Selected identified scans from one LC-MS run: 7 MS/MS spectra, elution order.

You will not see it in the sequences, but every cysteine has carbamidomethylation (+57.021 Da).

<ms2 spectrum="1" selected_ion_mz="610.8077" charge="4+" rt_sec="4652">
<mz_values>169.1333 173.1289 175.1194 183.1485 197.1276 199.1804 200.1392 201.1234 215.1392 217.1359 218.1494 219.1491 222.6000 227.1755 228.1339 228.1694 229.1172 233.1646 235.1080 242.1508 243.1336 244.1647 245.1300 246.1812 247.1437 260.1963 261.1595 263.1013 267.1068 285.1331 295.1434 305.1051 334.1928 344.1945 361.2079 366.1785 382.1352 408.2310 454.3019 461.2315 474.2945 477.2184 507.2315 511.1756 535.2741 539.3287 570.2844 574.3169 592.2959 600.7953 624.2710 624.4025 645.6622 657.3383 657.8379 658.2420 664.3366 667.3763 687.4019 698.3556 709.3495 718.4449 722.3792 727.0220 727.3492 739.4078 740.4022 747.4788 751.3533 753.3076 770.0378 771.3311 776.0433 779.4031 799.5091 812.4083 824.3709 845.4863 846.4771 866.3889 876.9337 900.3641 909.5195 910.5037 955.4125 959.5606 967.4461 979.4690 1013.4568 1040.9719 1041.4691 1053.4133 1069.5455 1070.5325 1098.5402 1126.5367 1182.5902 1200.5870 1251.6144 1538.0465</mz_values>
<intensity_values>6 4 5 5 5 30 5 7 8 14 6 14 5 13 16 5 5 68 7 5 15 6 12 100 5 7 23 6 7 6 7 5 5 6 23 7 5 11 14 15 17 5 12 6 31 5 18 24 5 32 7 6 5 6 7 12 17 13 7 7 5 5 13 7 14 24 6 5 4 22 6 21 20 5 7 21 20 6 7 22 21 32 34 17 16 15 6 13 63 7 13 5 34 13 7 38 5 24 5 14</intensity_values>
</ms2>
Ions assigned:
y2 +VK	246.1812
y3 +D	361.2079
y4 +I	474.2945
y6 +QH	739.4078
y6+++	247.1437
y8 +GI	909.5195
y9 +C	1069.5455
y9++	535.2741
y10 +M	1200.5870
y10++	600.7953
y11++ +L	657.3383
y16+++	645.6622
y18+++ +DE	727.0220
y19+++ +F	776.0433
b2 +IF	261.1595
b6	771.3311
b8 +LE	1013.4568
b8++	507.2315
b9 +L	1126.5367
y2-H2O	228.1694
y6-NH3	722.3792
b5-H2O	624.2710
a2	233.1646
a9	1098.5402
int LL-CO	199.1804
int ID-CO	201.1234
int EL-CO	215.1392
int LM-CO	217.1359
int LL	227.1755
int ID	229.1172
int FD-CO	235.1080
int IQ	242.1508
int EL	243.1336
int LM	245.1300
int FD	263.1013
int EH	267.1068
int HID	366.1785
int DEH	382.1352
int DEHE	511.1756
y11++ M+1	657.8379
Proposed peptide: IFDEHELELLMCGIQHIDVK isolated at M+1, probability 99%
Species: Psylliodes chrysocephalus
Order not fixed by the main ion series: D3-E4, H5-E6, L7-E8, G13-I14, Q15-H16, V19-K20

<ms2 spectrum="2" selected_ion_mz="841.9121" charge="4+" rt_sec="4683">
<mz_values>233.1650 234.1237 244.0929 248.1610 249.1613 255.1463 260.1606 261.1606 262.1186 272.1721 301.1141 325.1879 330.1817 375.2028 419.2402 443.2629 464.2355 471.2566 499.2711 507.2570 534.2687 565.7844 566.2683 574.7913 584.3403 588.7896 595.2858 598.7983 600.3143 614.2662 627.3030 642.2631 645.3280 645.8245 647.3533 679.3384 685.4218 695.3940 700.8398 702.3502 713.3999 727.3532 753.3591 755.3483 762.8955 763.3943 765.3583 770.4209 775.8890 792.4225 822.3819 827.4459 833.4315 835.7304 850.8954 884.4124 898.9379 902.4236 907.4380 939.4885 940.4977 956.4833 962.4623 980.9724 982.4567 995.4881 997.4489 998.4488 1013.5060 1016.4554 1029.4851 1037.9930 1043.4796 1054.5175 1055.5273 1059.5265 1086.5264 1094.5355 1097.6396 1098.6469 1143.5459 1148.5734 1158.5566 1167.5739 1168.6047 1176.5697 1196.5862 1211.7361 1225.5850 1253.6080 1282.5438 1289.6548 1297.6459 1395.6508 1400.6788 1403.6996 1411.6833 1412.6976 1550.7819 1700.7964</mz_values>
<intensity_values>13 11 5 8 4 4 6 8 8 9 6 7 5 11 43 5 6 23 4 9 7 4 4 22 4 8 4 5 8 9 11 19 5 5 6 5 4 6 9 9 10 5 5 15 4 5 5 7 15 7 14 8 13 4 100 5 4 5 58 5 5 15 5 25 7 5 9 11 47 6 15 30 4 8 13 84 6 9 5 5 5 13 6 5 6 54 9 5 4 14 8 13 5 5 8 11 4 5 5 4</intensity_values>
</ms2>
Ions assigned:
y2 +PR	272.1721
y3 +F	419.2402
y4 +D	534.2687
y5 +L	647.3533
y6 +W	833.4315
y8 +PE	1059.5265
y9 +H	1196.5862
y9++	598.7983
y10 +G	1253.6080
y10++	627.3030
y11 +F	1400.6788
y11++	700.8398
y12++ +E	765.3583
y13++ +N	822.3819
y14 +G	1700.7964
y14++	850.8954
y15++ +I	907.4380
y16++ +F	980.9724
y17++ +N	1037.9930
y18++ +L	1094.5355
y23+++	884.4124
b2 +FI	261.1606
b4 +TH	499.2711
b5 +T	600.3143
b6 +L	713.3999
b7 +G	770.4209
b8 +G	827.4459
b9 +E	956.4833
b10 +G	1013.5060
b10++	507.2570
b11 +Y	1176.5697
b11++	588.7896
b12 +L	1289.6548
b12++	645.3280
b13 +N	1403.6996
b13++	702.3502
b14 +F	1550.7819
b14++	775.8890
y2-NH3	255.1463
y17-NH3++	1029.4851
b6-H2O	695.3940
b10-H2O	995.4881
b11-H2O	1158.5566
a2	233.1650
a11	1148.5734
int NF-CO	234.1237
int NE	244.0929
int NF	262.1186
int GNE	301.1141
int LNF	375.2028
b12++ M+1	645.8245
Proposed peptide: FITHTLGGEGYLNFIGNEFGHPEWLDFPR isolated at M+1, probability 99%
Species: Psylliodes chrysocephalus
Order not fixed by the main ion series: F1-I2, T3-H4, P22-E23, P28-R29

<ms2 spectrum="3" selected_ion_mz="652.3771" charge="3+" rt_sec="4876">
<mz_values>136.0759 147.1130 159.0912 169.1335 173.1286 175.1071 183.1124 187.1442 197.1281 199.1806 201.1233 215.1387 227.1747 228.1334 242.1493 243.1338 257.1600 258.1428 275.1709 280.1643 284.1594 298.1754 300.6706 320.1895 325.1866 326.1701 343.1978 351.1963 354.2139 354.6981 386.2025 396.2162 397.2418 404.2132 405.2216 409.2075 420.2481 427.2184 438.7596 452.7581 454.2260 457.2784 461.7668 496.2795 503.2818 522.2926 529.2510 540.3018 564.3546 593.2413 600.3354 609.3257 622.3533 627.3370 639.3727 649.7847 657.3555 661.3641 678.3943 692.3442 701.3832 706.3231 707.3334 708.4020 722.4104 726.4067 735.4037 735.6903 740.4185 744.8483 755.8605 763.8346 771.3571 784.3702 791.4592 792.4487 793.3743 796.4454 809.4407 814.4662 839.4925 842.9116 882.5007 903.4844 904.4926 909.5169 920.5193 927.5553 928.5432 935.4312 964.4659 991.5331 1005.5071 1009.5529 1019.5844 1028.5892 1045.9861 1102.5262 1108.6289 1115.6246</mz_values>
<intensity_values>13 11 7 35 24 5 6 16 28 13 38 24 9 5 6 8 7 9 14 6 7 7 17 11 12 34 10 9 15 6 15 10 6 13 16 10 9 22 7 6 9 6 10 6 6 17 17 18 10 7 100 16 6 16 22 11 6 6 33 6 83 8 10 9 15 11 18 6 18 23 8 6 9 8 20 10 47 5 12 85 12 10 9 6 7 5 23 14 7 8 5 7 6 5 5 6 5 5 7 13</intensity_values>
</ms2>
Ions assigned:
y1 +K	147.1130
y2 +Q	275.1709
y3 +E	404.2132
y4 +V	503.2818
y5 +P	600.3354
y5++	300.6706
y6 +T	701.3832
y6++	351.1963
y7 +I	814.4662
y8 +I	927.5553
y9 +T	1028.5892
y10 +S	1115.6246
b2 +IS	201.1233
b3 +P	298.1754
b4 +V	397.2418
b6 +ET	627.3370
b7 +I	740.4185
b8 +V	839.4925
y2-H2O	257.1600
y2-NH3	258.1428
y3-H2O	386.2025
b2-H2O	183.1124
b3-H2O	280.1643
b6-H2O	609.3257
b7-H2O	722.4104
b10-H2O	1009.5529
a2	173.1286
int SPV	284.1594
int PVE	326.1701
int PVET	427.2184
int PVEQ	454.2260
int PVETI	540.3018
int PVETIV	639.3727
Proposed peptide: ISPVETIVSTIITPVEQK isolated at M+1, probability 99%
Species: Psylliodes chrysocephalus
Order not fixed by the main ion series: I1-S2, E5-T6

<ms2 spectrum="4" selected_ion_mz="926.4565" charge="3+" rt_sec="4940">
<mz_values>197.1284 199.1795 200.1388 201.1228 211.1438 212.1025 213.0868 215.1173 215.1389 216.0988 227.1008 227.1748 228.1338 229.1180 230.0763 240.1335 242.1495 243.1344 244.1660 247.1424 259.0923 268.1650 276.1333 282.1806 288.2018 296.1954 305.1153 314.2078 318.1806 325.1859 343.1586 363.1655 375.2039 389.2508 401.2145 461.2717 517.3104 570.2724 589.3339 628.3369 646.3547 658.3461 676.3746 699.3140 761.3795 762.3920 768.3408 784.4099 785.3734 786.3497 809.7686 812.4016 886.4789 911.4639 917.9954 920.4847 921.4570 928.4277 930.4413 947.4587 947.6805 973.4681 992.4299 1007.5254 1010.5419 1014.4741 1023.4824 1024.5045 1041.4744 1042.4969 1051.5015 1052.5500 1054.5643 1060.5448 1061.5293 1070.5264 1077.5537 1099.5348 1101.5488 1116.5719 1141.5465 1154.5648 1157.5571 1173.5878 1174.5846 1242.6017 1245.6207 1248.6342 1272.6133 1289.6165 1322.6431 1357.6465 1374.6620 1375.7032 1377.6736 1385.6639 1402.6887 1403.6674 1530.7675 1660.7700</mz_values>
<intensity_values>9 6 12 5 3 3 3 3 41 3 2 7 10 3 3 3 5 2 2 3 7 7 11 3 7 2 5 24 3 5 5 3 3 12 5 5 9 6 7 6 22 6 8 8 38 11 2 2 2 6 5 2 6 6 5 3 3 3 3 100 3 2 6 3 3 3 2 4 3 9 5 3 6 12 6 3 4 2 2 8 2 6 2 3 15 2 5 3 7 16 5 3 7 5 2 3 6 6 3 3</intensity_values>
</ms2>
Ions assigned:
y2 +LR	288.2018
y3 +T	389.2508
y4 +Q	517.3104
y5 +E	646.3547
y6 +D	761.3795
y7 +W	947.4587
y8 +I	1060.5448
y9 +N	1174.5846
y10 +D	1289.6165
y11 +L	1402.6887
y13 +EE	1660.7700
b2 +TL	215.1389
b3 +V	314.2078
b4 +F	461.2717
b5 +Q	589.3339
b6 +S	676.3746
b10	1116.5719
b11 +E	1245.6207
b12 +E	1374.6620
y5-H2O	628.3369
y7-NH3	930.4413
y9-NH3	1157.5571
y11-NH3	1385.6639
y17-NH3++	1042.4969
y21-H2O++	1272.6133
b2-H2O	197.1284
b3-H2O	296.1954
b6-H2O	658.3461
b12-NH3	1357.6465
int NI-CO	200.1388
int LD-CO	201.1228
int PL	211.1438
int QS	216.0988
int NI	228.1338
int LD	229.1180
int DN	230.0763
int EL	243.1344
int VF	247.1424
int EE	259.0923
int FQ	276.1333
int LDN	343.1586
int FQS	363.1655
int VFQ	375.2039
int PLTEE	570.2724
Proposed peptide: TLVFQSPLTEEELDNIWDEQTLR isolated at M+1, probability 90%
Species: Psylliodes chrysocephalus
Order not fixed by the main ion series: T1-L2, P7-E10, L22-R23

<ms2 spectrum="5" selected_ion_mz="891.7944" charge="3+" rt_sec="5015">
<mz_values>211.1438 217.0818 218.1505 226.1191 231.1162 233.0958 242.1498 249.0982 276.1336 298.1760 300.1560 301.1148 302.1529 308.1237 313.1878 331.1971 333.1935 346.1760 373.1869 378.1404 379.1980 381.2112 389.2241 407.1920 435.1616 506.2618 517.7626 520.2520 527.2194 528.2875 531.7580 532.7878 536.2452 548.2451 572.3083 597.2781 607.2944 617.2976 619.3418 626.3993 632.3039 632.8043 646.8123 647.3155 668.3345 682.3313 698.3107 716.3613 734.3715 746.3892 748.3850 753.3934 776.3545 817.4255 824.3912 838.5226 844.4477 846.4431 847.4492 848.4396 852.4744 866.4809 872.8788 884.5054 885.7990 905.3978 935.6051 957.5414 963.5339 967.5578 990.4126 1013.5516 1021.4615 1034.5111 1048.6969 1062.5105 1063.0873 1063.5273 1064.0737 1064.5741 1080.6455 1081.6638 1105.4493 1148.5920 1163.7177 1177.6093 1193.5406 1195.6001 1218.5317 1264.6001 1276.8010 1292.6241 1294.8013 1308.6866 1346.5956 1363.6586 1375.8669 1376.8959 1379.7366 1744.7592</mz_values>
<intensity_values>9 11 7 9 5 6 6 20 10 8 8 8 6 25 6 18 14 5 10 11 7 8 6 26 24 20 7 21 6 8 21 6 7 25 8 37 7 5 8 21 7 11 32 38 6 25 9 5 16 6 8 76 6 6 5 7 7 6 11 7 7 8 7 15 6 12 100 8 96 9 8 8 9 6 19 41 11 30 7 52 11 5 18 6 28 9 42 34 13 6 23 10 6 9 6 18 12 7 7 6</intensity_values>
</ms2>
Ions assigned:
y2 +AK	218.1505
y3 +Y	381.2112
y4 +F	528.2875
y6 +PQ	753.3934
y7 +L	866.4809
y8 +P	963.5339
y9 +T	1064.5741
y9++	532.7878
y10 +M	1195.6001
y11 +L	1308.6866
y12 +A	1379.7366
b2 +SE	217.0818
b6	572.3083
b10	1062.5105
b10++	531.7580
b11 +M	1193.5406
b11++	597.2781
b12 +V	1292.6241
b12++	646.8123
b13 +A	1363.6586
b13++	682.3313
y10-H2O	1177.6093
y15-NH3++	846.4431
b20-H2O++	1063.5273
a10	1034.5111
int ELG	300.1560
int MVA	302.1529
int GKF	333.1935
int PQF	373.1869
int PLPQFY	746.3892
b12++ M+1	647.3155
Proposed peptide: SELGGKFEDVMVALMTPLPQFYAK isolated at M+2, probability 99%
Species: Psylliodes chrysocephalus
Order not fixed by the main ion series: S1-E2, L3-K6, F7-V10, P19-Q20, A23-K24

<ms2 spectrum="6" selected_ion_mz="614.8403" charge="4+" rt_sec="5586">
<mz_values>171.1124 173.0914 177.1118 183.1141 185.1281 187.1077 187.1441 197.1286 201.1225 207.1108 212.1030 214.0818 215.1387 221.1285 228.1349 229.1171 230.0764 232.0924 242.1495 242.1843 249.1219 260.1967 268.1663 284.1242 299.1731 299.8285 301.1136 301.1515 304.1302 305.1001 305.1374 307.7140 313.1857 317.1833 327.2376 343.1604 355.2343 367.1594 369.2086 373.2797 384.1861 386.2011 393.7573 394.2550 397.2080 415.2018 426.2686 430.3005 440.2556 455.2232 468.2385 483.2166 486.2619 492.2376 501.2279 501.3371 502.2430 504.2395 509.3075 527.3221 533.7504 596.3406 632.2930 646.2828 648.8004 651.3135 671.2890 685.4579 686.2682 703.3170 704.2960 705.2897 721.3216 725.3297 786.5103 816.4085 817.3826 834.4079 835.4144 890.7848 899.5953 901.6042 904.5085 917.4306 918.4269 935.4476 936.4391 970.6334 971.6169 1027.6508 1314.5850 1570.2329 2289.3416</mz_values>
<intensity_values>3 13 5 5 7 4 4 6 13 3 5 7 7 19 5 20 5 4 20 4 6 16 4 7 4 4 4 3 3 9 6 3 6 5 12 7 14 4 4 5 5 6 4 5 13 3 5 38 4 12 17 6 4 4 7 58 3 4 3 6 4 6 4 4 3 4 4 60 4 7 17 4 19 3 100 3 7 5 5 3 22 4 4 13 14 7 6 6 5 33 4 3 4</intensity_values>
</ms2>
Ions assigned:
y2 +LK	260.1967
y3 +L	373.2797
y3++	187.1441
y4 +G	430.3005
y5 +A	501.3371
y6++ +I	307.7140
y7 +A	685.4579
y8 +T	786.5103
y8++	393.7573
y9 +I	899.5953
y10 +A	970.6334
y11 +G	1027.6508
b2 +LD	229.1171
b3 +N	343.1604
b5 +AS	501.2279
b7 +YG	721.3216
b8 +L	834.4079
b9 +T	935.4476
y2-H2O	242.1843
b5-H2O	483.2166
b6-H2O	646.2828
b7-H2O	703.3170
b7-NH3	704.2960
b8-NH3	817.3826
b9-H2O	917.4306
b9-NH3	918.4269
a2	201.1225
int GL	171.1124
int TA	173.0914
int AI	185.1281
int LT-H2O	197.1286
int SSG-H2O	214.0818
int LT	215.1387
int TF-CO	221.1285
int GLG	228.1349
int DN	230.0764
int SSG	232.0924
int LGA	242.1495
int TF	249.1219
int GLGA	299.1731
int DNA	301.1136
int AIAG	313.1857
int LGAI	355.2343
y8++ M+1	394.2550
b8 M+1	835.4144
Proposed peptide: LDNASYGLTFSSGLGAITAIAGLLK isolated at M+3, probability 99%
Species: Psylliodes chrysocephalus
Order not fixed by the main ion series: L1-D2, A4-S5, Y6-G7, F10-L14, L24-K25

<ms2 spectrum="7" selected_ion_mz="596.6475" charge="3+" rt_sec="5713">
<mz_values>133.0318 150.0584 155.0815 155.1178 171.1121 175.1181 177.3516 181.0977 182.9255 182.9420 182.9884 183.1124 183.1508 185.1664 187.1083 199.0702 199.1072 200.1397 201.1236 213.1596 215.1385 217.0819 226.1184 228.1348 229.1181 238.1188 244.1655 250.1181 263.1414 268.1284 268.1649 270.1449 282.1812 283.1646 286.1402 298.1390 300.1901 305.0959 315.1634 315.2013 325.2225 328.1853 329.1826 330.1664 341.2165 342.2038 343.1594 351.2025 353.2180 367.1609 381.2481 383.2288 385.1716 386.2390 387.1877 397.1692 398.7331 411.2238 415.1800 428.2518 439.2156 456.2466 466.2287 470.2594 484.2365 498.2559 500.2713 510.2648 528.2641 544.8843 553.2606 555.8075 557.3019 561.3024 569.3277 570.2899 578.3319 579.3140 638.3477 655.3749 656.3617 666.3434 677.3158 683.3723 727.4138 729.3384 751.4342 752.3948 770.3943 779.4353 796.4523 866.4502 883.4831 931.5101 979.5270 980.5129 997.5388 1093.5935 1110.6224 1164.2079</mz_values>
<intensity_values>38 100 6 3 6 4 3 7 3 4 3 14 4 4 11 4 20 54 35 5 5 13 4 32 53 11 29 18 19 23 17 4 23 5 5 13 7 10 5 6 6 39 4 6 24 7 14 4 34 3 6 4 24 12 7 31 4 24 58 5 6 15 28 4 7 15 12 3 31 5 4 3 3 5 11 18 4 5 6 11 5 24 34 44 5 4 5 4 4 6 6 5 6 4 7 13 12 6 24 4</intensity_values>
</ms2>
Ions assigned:
y1 +M	150.0584
y2 +I	263.1414
y6	677.3158
b2 +NL	228.1348
b3 +L	341.2165
b4 +D	456.2466
b5 +N	570.2899
b6 +I	683.3723
b7 +L	796.4523
b8 +S	883.4831
b9 +N	997.5388
b10 +I	1110.6224
b4-NH3	439.2156
b5-NH3	553.2606
b6-NH3	666.3434
b7-NH3	779.4353
b8-NH3	866.4502
b9-H2O	979.5270
b9-NH3	980.5129
b10-NH3	1093.5935
a2	200.1397
a4	428.2518
a6	655.3749
int PTS-H2O	268.1284
int PTS	286.1402
int SEI	330.1664
int LLD	342.2038
int LDN	343.1594
int PTSE	415.1800
int PTSEI	528.2641
Proposed peptide: NLLDNILSNIPTSEIM isolated at M+1, probability 99%
Species: Psylliodes chrysocephalus
Order not fixed by the main ion series: N1-L2, P11-E14

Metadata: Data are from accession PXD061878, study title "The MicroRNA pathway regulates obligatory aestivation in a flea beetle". Species sampled: Psylliodes chrysocephalus. Experimental condition: material: whole body, adult females (pool of 4). Protein cleavage by trypsin. The mass spectrometer used was Q Exactive, with HCD as the fragmentation method.